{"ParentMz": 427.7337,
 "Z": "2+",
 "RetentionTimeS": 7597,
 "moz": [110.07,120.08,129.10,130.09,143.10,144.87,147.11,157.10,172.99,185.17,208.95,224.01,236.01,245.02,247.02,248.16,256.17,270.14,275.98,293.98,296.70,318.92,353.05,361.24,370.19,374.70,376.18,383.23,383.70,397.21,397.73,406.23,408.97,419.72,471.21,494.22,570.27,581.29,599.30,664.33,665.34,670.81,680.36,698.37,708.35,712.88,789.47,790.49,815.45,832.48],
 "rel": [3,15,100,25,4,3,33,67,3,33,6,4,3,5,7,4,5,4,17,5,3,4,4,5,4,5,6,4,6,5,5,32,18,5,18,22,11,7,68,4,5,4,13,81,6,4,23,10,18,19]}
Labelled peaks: 147.11 = y1, 599.30 = y5, 698.37 = y6, 157.10 = b1, 256.17 = b2, 708.35 = b6, 130.09 = y1-NH3, 581.29 = y5-H2O, 680.36 = y6-H2O, 129.10 = a1
Assignment: (carb)-IVTSTYK
Reliability: 75%
Runners-up: something unlisted, probability 25%
Measured neutral mass: 853.453 Da

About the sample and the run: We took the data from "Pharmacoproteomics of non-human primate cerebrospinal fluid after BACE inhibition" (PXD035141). Source organism: Macaca mulatta. Experimental condition: material: cerebrospinal fluid. The digesting enzyme was trypsin. Instrument = Q Exactive; fragmentation = HCD.